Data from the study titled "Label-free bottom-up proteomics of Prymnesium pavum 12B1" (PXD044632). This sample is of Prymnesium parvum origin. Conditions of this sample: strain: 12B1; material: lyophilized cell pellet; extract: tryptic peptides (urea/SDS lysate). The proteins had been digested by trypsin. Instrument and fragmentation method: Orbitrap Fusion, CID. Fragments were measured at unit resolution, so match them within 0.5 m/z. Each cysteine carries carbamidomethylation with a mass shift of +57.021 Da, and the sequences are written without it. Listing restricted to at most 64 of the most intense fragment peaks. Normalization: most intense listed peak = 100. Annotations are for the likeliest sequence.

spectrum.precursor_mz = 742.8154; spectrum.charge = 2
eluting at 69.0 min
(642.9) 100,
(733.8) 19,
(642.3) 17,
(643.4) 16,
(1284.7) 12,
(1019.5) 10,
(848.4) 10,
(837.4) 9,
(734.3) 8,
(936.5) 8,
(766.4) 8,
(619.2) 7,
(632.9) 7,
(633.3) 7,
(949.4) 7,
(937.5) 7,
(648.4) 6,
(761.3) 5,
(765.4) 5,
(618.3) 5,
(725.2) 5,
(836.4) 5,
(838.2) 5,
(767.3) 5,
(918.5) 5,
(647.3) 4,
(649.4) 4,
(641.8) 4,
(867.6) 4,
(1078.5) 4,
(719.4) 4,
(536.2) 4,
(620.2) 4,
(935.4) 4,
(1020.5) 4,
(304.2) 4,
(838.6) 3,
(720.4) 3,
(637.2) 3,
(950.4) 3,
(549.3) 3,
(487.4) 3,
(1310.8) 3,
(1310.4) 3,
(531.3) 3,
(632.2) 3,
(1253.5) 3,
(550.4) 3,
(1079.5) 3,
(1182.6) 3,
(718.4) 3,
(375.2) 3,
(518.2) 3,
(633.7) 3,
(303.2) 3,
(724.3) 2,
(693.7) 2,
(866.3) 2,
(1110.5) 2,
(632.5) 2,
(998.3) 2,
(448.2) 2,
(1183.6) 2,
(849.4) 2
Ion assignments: {"632.2": "y5", "761.3": "y6 +E", "848.4": "y7 +S", "949.4": "y8 +T", "1078.5": "y9 +E", "536.2": "b4", "637.2": "b5 +T", "724.3": "b6 +S", "1310.4": "b11", "518.2": "b4-H2O", "619.2": "b5-H2O", "733.8": "p-H2O^2+", "620.2": "b5-H2O isotope", "849.4": "y7 isotope", "1079.5": "y9 isotope"}
Peptide call: GYWETSEDNLDR (very high)
PTMs: none | Calculated monoisotopic mass: 1483.6216 Da | Mass error: -3.6 ppm | Matched intensity: 19% | Bond coverage: 6 of 11 | Protein: magnesium chelatase (AB1Y20_016567, A0AB34ICV3) | Protein positions: 1375-1386 | Species: Prymnesium parvum | Observed mass: 1483.616 Da